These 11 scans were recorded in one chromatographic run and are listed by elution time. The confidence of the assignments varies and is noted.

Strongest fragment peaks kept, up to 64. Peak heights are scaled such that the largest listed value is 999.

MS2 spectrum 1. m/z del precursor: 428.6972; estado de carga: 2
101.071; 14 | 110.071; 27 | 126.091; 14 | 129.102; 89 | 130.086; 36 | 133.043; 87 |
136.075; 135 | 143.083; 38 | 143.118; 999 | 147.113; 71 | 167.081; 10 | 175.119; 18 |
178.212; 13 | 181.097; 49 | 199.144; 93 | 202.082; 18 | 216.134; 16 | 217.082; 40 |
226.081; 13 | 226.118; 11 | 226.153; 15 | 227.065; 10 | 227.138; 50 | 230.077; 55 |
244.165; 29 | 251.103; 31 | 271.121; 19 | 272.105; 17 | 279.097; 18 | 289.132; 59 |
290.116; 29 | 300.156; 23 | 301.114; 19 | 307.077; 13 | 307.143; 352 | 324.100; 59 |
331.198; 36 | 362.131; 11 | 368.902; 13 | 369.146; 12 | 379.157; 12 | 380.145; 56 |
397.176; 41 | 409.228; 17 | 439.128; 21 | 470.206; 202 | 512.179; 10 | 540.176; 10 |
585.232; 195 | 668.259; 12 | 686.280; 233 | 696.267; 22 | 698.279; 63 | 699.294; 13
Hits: no reliable match

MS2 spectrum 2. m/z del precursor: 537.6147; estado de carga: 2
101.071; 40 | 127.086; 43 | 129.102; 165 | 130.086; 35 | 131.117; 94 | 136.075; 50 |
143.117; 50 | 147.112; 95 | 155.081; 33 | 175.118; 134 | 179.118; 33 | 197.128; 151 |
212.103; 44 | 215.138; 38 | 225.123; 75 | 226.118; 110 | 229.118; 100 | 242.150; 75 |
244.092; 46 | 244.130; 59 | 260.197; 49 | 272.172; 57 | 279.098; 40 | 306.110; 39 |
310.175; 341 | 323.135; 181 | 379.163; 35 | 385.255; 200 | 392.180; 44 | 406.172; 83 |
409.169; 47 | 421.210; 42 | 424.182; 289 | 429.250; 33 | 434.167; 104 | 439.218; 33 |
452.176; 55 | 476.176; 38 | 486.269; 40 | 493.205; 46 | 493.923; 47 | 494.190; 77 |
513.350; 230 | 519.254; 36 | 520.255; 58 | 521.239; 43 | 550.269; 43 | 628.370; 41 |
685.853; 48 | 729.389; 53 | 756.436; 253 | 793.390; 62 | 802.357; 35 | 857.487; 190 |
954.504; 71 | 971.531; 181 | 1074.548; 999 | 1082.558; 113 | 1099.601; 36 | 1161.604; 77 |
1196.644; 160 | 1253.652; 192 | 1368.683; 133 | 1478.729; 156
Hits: unknown

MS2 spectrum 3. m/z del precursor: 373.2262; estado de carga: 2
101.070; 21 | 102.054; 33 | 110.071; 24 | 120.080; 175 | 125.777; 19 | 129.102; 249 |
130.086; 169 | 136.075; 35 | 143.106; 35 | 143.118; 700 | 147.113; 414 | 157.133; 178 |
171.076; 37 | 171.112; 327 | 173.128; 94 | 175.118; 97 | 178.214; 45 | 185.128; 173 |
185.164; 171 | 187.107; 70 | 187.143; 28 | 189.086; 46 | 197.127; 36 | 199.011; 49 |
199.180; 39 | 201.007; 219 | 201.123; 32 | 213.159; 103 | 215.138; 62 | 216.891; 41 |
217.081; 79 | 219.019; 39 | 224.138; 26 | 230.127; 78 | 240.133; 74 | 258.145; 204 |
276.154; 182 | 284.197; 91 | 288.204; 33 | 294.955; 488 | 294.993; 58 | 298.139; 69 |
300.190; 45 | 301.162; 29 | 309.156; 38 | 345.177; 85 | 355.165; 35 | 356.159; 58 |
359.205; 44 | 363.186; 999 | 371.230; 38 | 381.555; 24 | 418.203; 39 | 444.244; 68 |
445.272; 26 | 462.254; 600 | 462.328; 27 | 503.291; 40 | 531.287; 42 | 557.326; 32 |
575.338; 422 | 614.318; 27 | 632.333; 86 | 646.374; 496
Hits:
#1 VAIVSEK (confidence 95%)
Formula: C33H60N8O11
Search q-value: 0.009
Assigned peaks: y3 (363.186) | a2 (143.118) | y4 (462.254) | y6 (646.374) | y5 (575.338) | y1 (147.113) | b2 (171.112) | y1-H2O (129.102) | y2-H2O (258.145) | y2 (276.154) | internal AI-CO (157.133) | internal AI (185.128) | internal IV-CO (185.164) | y1-NH3 (130.086) | internal IV (213.159) | b3 (284.197) | y3-H2O (345.177) | internal SE (217.081) | internal VS (187.107) | y4-H2O (444.244) | internal SE-CO (189.086) | internal IVS (300.190) | internal AIVS (371.230) | imm E (102.054) | y5-H2O (557.326)

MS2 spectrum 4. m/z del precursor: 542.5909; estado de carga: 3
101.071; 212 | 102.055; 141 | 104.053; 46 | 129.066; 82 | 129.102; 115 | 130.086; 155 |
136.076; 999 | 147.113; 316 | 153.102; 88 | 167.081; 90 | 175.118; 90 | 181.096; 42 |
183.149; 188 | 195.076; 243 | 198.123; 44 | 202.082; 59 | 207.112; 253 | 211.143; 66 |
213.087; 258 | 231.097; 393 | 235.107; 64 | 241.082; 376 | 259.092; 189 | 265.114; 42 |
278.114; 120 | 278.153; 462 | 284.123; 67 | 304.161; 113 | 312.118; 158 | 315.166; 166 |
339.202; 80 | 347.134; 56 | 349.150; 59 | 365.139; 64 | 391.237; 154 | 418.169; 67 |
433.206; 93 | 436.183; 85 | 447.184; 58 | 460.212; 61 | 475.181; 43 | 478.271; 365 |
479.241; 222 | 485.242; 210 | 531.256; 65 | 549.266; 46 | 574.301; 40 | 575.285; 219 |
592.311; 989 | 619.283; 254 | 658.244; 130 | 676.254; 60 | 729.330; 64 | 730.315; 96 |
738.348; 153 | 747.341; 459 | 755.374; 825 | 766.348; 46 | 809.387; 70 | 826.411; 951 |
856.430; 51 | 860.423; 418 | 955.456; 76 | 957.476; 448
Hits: none found

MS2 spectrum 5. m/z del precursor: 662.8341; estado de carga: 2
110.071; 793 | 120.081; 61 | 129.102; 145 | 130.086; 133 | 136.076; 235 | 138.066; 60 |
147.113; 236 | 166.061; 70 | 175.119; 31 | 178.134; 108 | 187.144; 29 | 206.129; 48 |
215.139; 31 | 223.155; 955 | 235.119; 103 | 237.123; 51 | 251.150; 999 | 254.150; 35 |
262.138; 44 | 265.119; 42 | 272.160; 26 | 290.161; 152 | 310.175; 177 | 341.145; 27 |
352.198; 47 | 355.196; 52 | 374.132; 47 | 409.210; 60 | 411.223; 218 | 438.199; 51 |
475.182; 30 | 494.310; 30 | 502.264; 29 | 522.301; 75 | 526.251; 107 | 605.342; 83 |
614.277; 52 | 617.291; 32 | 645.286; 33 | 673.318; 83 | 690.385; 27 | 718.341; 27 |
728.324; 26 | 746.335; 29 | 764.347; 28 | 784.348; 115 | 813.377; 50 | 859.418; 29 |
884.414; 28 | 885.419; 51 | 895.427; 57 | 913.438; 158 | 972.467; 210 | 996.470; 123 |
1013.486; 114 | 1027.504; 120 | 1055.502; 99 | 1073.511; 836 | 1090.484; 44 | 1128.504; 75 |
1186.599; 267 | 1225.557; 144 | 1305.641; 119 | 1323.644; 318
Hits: none found

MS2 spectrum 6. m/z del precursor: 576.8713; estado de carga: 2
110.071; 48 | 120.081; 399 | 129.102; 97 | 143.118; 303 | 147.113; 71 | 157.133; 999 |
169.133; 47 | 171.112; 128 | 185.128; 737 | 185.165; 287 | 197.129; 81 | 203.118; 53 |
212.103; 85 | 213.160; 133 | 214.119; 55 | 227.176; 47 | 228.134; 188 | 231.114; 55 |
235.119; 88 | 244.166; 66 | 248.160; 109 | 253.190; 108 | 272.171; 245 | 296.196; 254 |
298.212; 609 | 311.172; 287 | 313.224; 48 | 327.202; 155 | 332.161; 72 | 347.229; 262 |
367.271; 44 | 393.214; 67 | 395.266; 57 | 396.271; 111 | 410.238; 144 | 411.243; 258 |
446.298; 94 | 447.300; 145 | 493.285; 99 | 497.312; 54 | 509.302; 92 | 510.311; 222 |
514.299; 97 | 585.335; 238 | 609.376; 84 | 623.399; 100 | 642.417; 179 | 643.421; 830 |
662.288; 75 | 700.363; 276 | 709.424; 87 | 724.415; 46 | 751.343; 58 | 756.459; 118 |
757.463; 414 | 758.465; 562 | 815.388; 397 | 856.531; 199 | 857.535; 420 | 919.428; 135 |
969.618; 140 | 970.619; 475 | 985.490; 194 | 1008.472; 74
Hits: no confident match

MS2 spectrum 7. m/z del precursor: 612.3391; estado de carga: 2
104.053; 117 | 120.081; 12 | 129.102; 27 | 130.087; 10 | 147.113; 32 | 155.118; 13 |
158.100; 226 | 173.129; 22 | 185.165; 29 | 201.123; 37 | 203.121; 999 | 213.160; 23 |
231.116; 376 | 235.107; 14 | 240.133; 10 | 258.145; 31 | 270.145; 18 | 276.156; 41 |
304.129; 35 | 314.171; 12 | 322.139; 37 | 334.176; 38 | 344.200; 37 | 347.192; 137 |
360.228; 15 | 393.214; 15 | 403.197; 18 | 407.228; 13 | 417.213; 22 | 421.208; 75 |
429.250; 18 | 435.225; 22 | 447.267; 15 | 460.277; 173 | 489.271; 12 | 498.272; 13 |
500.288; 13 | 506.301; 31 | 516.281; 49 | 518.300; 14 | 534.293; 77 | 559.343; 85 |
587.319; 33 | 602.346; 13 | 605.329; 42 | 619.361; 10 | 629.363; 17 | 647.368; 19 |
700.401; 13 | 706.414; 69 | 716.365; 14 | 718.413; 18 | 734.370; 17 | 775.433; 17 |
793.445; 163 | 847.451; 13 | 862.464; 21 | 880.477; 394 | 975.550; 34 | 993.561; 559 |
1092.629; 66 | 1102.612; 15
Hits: no confident match

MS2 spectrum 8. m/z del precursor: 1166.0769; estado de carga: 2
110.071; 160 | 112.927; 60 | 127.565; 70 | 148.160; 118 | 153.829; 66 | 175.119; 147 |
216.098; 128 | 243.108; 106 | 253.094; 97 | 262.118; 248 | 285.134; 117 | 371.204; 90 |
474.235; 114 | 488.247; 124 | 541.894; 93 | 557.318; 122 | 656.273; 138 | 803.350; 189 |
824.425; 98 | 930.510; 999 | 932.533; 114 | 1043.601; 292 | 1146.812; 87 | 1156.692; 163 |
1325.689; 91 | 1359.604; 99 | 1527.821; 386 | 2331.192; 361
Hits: no confident match

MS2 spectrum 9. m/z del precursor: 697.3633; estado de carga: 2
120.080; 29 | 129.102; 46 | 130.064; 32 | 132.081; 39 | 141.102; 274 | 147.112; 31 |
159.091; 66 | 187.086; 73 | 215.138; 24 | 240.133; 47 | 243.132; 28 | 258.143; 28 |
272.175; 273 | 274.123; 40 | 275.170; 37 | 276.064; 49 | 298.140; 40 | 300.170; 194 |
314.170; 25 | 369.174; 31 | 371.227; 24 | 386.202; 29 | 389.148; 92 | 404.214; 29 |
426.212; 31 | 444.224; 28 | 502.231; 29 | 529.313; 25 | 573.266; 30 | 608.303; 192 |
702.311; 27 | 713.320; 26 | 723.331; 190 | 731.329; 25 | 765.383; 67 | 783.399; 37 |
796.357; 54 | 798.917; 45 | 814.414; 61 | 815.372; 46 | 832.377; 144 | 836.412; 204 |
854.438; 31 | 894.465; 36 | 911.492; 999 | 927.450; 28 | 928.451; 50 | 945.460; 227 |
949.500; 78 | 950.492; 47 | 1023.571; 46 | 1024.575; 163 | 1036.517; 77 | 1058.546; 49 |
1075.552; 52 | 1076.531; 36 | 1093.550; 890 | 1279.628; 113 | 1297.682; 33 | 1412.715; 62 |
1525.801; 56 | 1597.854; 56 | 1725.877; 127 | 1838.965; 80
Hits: no peptide assigned

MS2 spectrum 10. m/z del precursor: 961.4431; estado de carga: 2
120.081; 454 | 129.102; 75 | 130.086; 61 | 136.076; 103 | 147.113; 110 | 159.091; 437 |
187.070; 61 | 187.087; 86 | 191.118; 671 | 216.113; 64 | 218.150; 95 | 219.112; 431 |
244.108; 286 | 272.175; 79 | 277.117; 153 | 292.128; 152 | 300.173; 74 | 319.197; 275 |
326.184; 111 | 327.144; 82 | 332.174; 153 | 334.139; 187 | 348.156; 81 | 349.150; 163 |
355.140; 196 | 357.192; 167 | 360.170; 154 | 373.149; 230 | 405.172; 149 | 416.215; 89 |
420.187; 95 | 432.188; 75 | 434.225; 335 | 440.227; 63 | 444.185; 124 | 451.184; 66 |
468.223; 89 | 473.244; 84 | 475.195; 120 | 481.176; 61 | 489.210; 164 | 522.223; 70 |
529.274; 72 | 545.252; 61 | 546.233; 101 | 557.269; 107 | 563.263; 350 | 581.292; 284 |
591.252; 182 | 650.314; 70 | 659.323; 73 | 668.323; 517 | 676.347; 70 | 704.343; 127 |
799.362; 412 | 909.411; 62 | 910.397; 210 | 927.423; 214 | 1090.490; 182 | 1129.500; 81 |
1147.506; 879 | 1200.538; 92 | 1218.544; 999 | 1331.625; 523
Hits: not identified

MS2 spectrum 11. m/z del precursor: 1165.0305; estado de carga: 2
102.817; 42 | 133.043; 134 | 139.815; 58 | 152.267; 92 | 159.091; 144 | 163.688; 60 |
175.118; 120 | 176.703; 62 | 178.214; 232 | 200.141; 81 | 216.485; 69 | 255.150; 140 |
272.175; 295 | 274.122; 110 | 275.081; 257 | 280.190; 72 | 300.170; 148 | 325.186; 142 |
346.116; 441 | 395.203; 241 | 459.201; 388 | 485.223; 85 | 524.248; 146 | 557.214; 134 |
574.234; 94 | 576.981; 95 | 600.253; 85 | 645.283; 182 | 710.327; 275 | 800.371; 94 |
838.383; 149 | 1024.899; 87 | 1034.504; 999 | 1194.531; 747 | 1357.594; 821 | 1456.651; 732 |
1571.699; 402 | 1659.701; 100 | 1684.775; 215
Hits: unidentified

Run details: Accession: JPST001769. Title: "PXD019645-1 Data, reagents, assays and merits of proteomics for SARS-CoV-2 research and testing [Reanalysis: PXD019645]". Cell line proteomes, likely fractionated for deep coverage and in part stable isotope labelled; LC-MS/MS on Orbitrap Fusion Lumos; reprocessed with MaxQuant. Protein cleavage by trypsin. What were the spectra measured on? Orbitrap Fusion Lumos.